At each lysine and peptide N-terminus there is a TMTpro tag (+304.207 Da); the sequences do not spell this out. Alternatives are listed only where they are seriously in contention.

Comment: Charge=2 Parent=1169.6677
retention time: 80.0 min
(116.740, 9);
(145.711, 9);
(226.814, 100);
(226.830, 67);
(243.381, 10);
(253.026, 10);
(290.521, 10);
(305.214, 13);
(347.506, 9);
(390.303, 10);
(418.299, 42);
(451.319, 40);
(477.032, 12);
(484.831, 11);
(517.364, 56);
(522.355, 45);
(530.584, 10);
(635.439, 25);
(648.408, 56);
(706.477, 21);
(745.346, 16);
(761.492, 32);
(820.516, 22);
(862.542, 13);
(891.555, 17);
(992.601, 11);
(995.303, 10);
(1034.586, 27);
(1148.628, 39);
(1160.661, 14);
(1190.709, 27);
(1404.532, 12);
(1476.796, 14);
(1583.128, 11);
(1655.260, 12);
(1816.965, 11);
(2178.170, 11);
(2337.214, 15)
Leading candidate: LVMLTGDNPTTANAIAK (confidence 99%)
Chemical formula: C90[13C]14H178N22[15N]4O31S
Theoretical neutral mass: 2337.3223 Da
Measured neutral mass: 2337.321 Da
Stretches of unproven order: G6-D7, P9-T10
Ions assigned: y1 (451.319) | y2 (522.355) | y3 (635.439) | y4 (706.477) | y5 (820.516) | y6 (891.555) | y7 (992.601) | y9 (1190.709) | y12 (1476.796) | b1 (418.299) | b2 (517.364) | b3 (648.408) | b4 (761.492) | b5 (862.542) | b7 (1034.586) | b8 (1148.628) | b15 (1816.965) | a1 (390.303) | p-H2O++ (1160.661) | tag ion (305.214)

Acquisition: Enzyme used for proteolysis: trypsin. Analysis was carried out on Orbitrap Fusion Lumos.